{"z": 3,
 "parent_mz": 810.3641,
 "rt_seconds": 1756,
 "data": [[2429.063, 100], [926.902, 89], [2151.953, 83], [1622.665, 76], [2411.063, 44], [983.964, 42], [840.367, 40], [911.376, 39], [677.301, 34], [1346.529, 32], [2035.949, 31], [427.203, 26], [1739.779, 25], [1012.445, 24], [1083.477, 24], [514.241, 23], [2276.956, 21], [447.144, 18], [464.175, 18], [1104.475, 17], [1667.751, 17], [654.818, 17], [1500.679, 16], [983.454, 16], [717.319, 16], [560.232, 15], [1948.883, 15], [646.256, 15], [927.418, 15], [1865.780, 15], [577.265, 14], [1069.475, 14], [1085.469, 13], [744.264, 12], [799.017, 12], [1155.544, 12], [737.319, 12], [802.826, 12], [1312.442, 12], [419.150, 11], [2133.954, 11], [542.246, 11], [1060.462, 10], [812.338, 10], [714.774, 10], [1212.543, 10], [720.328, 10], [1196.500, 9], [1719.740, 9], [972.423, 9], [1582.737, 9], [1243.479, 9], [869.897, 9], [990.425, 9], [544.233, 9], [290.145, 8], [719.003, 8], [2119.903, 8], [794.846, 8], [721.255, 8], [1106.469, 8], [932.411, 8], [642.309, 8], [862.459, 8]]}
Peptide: YN(deam)NAINANNNLEATAYYSHDR (prob. 0.80); YNN(deam)AINANNNLEATAYYSHDR (prob. 0.15)
Too few site-determining ions to place the modification firmly.
Source protein: TonB-dependent Receptor Plug Domain (SAMN05444388_101504, A0A1M5GPF1); Taxon: Flavobacterium johnsoniae; Measured neutral mass: 2428.070 Da
Peaks accounted for for the leading candidate: 290.15 -> y2; 427.20 -> y3; 514.24 -> y4; 677.30 -> y5; 840.37 -> y6; 1012.45 -> y8; 1083.48 -> y9; 542.25 -> y9++; 1212.54 -> y10; 720.33 -> y12++; 1667.75 -> y14; 869.90 -> y15++; 926.90 -> y16++; 983.45 -> y17++; 464.18 -> b4; 577.27 -> b5; 990.43 -> b9; 1104.48 -> b10; 1948.88 -> y17-NH3; 2133.95 -> y19-NH3; 447.14 -> b4-NH3; 560.23 -> b5-NH3; 972.42 -> b9-H2O; 1500.68 -> b14-H2O; 2429.06 -> p

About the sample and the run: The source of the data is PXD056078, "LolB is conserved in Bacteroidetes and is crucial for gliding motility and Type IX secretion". Organism(s): Flavobacterium johnsoniae. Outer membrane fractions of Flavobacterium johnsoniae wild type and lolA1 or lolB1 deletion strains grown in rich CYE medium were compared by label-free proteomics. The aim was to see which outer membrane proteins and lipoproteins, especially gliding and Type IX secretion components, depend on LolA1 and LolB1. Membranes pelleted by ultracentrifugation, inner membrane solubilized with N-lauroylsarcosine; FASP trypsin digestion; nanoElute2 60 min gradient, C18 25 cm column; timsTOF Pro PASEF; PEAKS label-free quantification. Digestion: trypsin. The experiment used timsTOF Pro as its mass spectrometer.